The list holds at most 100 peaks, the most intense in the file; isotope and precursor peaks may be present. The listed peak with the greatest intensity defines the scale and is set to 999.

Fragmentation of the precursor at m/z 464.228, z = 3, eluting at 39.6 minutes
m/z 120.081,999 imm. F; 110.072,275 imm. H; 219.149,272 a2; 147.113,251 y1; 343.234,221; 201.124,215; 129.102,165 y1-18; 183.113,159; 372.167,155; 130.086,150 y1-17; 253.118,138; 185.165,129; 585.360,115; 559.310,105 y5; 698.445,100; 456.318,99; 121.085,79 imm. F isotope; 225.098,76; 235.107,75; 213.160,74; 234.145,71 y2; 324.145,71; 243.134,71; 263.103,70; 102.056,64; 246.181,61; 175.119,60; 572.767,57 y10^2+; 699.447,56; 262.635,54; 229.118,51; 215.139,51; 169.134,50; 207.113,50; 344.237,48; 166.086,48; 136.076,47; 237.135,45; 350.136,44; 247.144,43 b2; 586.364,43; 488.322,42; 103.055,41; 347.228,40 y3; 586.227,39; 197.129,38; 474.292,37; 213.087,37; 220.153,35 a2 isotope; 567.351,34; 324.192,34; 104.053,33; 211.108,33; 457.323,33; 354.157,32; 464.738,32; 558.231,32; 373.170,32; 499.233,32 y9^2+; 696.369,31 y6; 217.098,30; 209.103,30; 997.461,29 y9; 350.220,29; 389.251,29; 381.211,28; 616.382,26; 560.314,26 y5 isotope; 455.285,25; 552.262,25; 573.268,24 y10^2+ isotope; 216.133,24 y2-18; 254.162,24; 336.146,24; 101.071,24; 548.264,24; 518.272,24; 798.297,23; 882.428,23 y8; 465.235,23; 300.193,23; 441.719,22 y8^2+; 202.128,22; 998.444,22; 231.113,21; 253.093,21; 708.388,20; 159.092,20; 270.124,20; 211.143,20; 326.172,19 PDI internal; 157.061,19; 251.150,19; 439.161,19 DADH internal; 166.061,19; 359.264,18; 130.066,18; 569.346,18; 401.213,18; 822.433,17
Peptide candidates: {"FVFDADHPDISK": "secure, 99%"}
Modifications: none | Elemental formula: C64H91N15O20 | Monoisotopic mass: 1389.6565 Da | Bond coverage: 8 of 11 | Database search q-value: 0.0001 | Precursor neutral mass: 1389.662 Da
Likely co-fragmented peptide: HSFPTNSFDIVK [z=3] - b2 at 225.098; y2 at 246.181; y3 at 359.264; b3 at 372.167; y4 at 474.292; y6 at 708.388; y7 at 822.433

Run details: The proteins had been digested by trypsin. For these spectra the fragmentation method was HCD.